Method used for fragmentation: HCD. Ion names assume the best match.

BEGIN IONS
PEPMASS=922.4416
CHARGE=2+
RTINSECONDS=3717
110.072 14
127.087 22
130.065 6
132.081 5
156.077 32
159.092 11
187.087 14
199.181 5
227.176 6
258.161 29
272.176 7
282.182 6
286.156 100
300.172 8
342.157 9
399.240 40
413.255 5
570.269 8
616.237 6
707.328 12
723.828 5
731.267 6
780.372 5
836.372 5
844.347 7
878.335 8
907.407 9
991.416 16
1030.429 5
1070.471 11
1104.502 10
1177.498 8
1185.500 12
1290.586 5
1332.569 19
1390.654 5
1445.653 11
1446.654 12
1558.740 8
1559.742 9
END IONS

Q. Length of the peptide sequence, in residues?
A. The peptide is 14 residues long.

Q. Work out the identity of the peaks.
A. 156.077 [y1], 342.157 [y2], 570.269 [y4], 707.328 [y5], 836.372 [y6], 907.407 [y7], 1070.471 [y8], 1185.500 [y9], 1332.569 [y10], 1445.653 [y11], 1558.740 [y12], 286.156 [b2], 399.240 [b3], 258.161 [a2], 199.181 [internal LL-CO], 227.176 [internal LL], 272.176 [internal WL-CO], 300.172 [internal WL], 413.255 [internal WLL], 110.072 [imm H], 159.092 [imm W], 1446.654 [y11 13C], 1559.742 [y12 13C]

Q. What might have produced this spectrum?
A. VWLLFDYAEHDLWH
Match probability: 99%

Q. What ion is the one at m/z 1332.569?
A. Peak m/z 1332.569 -> y10: the last 10 residues (FDYAEHDLWH), charge 1+.